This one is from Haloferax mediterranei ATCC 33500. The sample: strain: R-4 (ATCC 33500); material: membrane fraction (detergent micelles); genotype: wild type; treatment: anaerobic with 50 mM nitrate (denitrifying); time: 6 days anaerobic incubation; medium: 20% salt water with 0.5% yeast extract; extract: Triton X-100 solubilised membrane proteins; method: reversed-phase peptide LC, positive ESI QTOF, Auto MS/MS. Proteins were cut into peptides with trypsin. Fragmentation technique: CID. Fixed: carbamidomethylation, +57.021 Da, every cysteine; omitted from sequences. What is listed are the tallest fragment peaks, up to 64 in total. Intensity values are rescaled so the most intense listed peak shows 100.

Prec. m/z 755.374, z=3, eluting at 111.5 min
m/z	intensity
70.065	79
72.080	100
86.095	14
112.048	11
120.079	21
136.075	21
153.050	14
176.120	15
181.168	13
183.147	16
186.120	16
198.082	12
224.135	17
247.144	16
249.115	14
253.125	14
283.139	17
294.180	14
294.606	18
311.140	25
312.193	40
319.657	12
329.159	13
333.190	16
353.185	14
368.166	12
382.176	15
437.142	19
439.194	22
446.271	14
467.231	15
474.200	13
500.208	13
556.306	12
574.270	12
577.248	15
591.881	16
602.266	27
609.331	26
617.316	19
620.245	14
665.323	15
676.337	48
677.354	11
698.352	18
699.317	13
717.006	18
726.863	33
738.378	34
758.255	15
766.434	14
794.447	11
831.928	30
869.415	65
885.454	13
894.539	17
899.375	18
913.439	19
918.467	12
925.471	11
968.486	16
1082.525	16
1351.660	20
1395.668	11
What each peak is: 333.190 y3 +TGR, 446.271 y4 +L, 609.331 y5 +Y, 738.378 y6 +E, 869.415 y7 +M, 968.486 y8 +V, 1082.525 y9 +N, 1351.660 y12 +PAT, 676.337 y12++, 726.863 y13++ +T, 831.928 y15++ +PI, 311.140 b2 +FY, 382.176 b3 +A, 439.194 b4 +G, 602.266 b5 +Y, 699.317 b6 +P, 913.439 b8 +IT, 1395.668 b13, 283.139 a2, 885.454 a8, 294.180 PIT-H2O internal, 312.193 PIT internal, 474.200 NVME internal, 70.065 imm. P, 72.080 imm. V, 86.095 imm. L/I, 120.079 imm. F, 136.075 imm. Y
Peptide call: FYAGYPITPATNVMEYLTGR, near certain, 99%
Modified residues: none
Elemental formula: C105H154N24O30S
Share of listed intensity explained: 60%
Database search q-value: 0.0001
Protein match: 2-oxoglutarate synthase subunit KorA (korA, I3R2X3)
Protein's organism: Haloferax mediterranei
Neutral mass: 2263.100 Da